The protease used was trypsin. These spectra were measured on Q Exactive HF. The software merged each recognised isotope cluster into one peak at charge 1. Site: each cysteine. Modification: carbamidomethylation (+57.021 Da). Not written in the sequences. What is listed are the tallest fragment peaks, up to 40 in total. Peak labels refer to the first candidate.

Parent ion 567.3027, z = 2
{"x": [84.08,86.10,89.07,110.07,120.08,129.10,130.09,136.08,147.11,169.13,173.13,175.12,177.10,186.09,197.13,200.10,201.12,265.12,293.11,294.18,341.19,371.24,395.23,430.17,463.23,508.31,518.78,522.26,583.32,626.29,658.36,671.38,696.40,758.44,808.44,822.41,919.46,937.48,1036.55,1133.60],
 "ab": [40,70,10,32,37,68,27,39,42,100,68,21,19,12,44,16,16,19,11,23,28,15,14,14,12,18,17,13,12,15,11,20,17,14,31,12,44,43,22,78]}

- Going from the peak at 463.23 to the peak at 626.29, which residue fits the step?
  Gap: 163.06 | Match: tyrosine (Y) | Residue mass: 163.06

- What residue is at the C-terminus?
  K, that is, lysine.

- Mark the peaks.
  84.08 -> imm. K-NH3 | 86.10 -> imm. L/I | 110.07 -> imm. H | 120.08 -> imm. F | 129.10 -> y(1)-H2O | 130.09 -> y(1)-NH3 | 136.08 -> imm. Y | 147.11 -> y(1) | 169.13 -> a(2) | 197.13 -> b(2) | 294.18 -> y(2) | 395.23 -> y(3) | 430.17 -> EHY internal | 463.23 -> b(4) | 508.31 -> y(4) | 518.78 -> y(8)++ | 626.29 -> b(5) | 671.38 -> y(5) | 808.44 -> y(6) | 822.41 -> b(7)-H2O | 919.46 -> y(7)-H2O | 937.48 -> y(7) | 1036.55 -> y(8) | 1133.60 -> precursor

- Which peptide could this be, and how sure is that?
  PVEHYLTFK (confidence 99%)

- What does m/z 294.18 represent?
  m/z 294.18: y(2), the last 2 residues (FK), charge 1+.

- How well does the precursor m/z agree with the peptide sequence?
  Error -0.7 ppm vs. calculated m/z 567.3031.